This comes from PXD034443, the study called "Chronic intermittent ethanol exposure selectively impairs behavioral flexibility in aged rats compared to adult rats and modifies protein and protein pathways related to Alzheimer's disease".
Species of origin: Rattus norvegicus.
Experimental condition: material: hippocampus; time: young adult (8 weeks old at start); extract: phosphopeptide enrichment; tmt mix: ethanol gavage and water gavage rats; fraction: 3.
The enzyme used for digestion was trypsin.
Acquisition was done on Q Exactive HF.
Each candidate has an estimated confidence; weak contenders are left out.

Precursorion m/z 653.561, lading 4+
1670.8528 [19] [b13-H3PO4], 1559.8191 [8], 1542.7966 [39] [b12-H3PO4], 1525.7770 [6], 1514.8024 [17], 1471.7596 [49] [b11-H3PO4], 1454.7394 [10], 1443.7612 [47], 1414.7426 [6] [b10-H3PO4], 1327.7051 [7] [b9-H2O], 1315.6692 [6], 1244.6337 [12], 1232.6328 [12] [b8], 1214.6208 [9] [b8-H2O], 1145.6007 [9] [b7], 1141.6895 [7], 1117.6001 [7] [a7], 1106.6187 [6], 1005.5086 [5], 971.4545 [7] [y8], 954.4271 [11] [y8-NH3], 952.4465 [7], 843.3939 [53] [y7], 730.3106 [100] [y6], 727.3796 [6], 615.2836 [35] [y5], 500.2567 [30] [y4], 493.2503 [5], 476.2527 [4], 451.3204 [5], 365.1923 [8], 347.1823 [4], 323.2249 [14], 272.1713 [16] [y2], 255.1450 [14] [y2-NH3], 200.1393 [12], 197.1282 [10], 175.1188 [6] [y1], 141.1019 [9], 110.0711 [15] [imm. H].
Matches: {"[+304.2071]-NLHQSNFSLS[+79.9663]GAQIDDNNPR": "more likely than not, 80%", "[+304.2071]-NLHQSNFS[+79.9663]LSGAQIDDNNPR": "less likely, 15%"}
Same sequence; the site is what is uncertain.
Source protein: Dihydropyrimidinase-related protein 1 (Crmp1, Q62950)
Neutral mass: 2610.215 Da